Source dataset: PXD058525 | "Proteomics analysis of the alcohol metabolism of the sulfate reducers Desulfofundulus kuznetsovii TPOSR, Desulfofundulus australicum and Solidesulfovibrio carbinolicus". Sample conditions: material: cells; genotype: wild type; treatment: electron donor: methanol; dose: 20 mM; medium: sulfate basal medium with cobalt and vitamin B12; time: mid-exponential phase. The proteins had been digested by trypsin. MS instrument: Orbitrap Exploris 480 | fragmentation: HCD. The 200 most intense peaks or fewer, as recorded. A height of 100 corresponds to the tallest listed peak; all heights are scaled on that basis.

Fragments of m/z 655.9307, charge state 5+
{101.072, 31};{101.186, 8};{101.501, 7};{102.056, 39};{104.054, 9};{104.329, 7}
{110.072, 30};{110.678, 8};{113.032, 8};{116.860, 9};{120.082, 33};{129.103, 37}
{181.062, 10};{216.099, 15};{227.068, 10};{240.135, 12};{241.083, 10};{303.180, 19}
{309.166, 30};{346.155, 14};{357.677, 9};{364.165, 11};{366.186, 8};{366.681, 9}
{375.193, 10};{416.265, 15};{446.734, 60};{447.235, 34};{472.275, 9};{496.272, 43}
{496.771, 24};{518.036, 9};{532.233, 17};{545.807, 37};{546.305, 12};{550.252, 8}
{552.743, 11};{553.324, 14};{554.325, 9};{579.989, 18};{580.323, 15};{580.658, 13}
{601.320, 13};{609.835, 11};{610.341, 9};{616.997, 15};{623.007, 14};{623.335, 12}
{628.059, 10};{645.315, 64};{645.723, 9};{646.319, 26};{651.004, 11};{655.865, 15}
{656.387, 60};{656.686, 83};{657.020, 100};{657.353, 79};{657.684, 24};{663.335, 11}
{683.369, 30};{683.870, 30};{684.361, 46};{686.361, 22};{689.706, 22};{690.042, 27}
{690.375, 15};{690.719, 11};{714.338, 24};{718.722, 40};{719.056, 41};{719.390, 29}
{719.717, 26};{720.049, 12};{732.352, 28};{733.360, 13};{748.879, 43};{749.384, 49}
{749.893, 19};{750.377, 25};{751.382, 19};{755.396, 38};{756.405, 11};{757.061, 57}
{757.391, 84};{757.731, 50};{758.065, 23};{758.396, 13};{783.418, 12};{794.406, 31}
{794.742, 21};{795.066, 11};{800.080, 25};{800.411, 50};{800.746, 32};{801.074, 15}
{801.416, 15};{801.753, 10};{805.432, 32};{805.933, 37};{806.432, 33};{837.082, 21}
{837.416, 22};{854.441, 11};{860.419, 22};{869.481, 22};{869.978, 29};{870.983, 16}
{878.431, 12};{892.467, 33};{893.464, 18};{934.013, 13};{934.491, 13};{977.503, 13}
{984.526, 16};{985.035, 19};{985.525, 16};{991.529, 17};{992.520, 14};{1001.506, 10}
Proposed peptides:
1. EPHWLSQEDSVTEKLMFQVVHAMHLAGR: very high, 99%
PTMs: none
Error: +4.7 ppm
Share of listed intensity explained: 65%
Backbone bonds with an ion: 23 of 27
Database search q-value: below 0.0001
Precursor neutral mass: 3274.617 Da
Order taken from the database: E1-H3, A26-R28
Labelled peaks: imm. Q (101.072) | a1+ (102.056) | imm. M (104.054) | imm. H (110.072) | imm. F (120.082) | internal SQ (216.099) | y3+ (303.180) | b3-H2O+ (346.155) | b3+ (364.165) | b6-H2O++ (366.681) | y4+ (416.265) | y8++ (446.734) | y8++ M+1 (447.235) | y9++ (496.272) | y9++ M+1 (496.771) | b4-H2O+ (532.233) | y10++ (545.807) | y10++ M+1 (546.305) | b4+ (550.252) | b9-H2O++ (552.743) | y5+ (553.324) | y5+ M+1 (554.325) | y15+++ (579.989) | y15+++ M+1 (580.323) | y15+++ M+2 (580.658) | y11-NH3++ (601.320) | y11++ (609.835) | y11++ M+1 (610.341) | y16+++ (623.007) | b5-H2O+ (645.315) | b5-H2O+ M+1 (646.319) | b5+ (663.335) | y12++ (683.369) | y12++ M+1 (683.870) | y6+ (684.361) | y18+++ (689.706) | y18+++ M+1 (690.042) | y18+++ M+2 (690.375) | y19+++ (718.722) | y19+++ M+1 (719.056) | y19+++ M+2 (719.390) | b6-H2O+ (732.352) | b6-H2O+ M+1 (733.360) | y13++ (748.879) | internal PHWLSQ (749.384) | b6+ (750.377) | b6+ M+1 (751.382) | y7+ (755.396) | y7+ M+1 (756.405) | y20+++ (757.061) | y20+++ M+1 (757.391) | y20+++ M+2 (757.731) | y20+++ M+3 (758.065) | y21+++ (800.080) | y21+++ M+1 (800.411) | y21+++ M+2 (800.746) | y21+++ M+3 (801.074) | y14++ (805.432) | y14++ M+1 (805.933) | y14++ M+2 (806.432) | b7-H2O+ (860.419) | y15++ (869.481) | y15++ M+1 (869.978) | b7+ (878.431) | y8+ (892.467) | y8+ M+1 (893.464) | y16++ (934.013) | y17++ (984.526) | y17++ M+1 (985.035) | y9+ (991.529)